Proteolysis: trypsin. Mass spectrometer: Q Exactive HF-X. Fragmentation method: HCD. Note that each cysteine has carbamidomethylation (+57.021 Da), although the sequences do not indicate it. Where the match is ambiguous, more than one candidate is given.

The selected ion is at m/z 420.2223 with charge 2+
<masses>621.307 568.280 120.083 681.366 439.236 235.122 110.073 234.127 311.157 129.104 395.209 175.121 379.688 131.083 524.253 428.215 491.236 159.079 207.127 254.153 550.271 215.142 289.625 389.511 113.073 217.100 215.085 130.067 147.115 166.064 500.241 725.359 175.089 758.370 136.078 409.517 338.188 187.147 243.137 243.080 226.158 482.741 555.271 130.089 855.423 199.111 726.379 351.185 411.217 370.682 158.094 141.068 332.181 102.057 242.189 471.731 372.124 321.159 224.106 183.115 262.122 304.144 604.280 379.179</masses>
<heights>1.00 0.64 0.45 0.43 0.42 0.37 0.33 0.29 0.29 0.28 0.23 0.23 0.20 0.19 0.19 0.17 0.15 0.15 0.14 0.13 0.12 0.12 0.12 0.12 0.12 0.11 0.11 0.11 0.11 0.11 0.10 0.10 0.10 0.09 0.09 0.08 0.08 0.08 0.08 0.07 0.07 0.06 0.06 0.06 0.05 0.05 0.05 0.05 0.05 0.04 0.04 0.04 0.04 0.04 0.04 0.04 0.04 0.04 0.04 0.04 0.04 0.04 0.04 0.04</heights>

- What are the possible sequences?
  GTLETYR [0.99]

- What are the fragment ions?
  y1 at 175.121, y2 at 338.188, y3 at 439.236, y4 at 568.280, y5 at 681.366, b2 at 159.079, y1-NH3 at 158.094, y2-NH3 at 321.159, y4-H2O at 550.271, y5-H2O++ at 332.181, b2-H2O at 141.068, b3-H2O at 254.153, a2 at 131.083, precursor-H2O++ at 411.217, immonium E at 102.057, immonium Y at 136.078

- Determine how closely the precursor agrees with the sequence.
  The expected m/z is 420.2165, making the error +13.8 ppm.

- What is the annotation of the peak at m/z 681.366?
  Ion: y5. m/z: 681.366. Corresponds to the last 5 residues (LETYR), charge 1+.

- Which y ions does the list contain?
  y1, y2, y3, y4 and y5.

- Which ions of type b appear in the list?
  b2.